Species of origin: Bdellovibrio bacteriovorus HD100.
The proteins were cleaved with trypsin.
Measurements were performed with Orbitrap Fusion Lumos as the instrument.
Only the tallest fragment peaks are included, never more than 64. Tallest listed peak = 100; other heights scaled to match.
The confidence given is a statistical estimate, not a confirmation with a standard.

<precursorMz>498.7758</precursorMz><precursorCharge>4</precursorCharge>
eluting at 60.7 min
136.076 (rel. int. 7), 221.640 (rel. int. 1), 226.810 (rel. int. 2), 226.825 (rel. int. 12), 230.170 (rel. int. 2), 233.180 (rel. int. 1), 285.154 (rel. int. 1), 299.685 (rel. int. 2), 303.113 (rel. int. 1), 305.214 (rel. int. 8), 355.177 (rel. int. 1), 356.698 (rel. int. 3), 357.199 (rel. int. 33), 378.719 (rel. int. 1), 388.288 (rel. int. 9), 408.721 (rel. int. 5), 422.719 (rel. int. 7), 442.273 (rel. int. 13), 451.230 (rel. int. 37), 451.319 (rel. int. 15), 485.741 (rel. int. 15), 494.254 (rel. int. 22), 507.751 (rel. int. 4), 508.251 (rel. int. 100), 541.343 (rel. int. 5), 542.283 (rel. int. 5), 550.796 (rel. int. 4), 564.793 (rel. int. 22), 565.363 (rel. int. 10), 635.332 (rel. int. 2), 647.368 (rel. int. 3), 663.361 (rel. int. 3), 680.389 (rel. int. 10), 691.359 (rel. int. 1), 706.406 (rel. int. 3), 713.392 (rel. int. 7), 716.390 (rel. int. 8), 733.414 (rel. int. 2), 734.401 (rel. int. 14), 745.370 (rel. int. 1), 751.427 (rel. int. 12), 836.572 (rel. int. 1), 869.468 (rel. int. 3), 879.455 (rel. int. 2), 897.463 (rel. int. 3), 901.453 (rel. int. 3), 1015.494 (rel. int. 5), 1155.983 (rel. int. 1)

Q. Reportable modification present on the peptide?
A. Yes. Present: a TMTpro tag on the N-terminus and a TMTpro tag on K13.

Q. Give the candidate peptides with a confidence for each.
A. [TMTpro]-HVGDMGNLIADNK[TMTpro]
Confidence: very high

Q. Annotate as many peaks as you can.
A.
221.640	b1 2+
285.154	int GNL
299.685	b3 2+
303.113	int MGN
305.214	tag ion
357.199	b4 2+
422.719	b5 2+
442.273	b1
451.230	b6 2+
451.319	y1
508.251	b7 2+
541.343	b2
564.793	b8 2+
565.363	y2
663.361	y3-NH3
680.389	y3
713.392	b4
733.414	y4-H2O
734.401	y4-NH3
751.427	y4
901.453	b6
1015.494	b7